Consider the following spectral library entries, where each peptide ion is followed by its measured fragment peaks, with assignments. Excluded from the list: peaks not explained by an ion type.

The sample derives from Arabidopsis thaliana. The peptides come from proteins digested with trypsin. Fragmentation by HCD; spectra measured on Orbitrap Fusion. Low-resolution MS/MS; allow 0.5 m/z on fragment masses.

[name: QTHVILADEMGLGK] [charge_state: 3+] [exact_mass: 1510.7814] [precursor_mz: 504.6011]
m/z (Th)	abundance	annotation
204.1	74	y2
350.1	39	b3-17
367.2	40	b3
374.2	95	y4
448.2	26	b4-18
466.3	99	b4
562.3	50	b5-17
579.2	67	b5
580.3	22	b5 M+1
634.2	39	y6
692.4	30	b6 or y13(2+)
749.3	70	y7
750.4	29	y7 M+1
820.3	100	y8
878.4	13	b8
933.4	33	y9
934.5	15	y9 M+1
//
ID confidence: 99%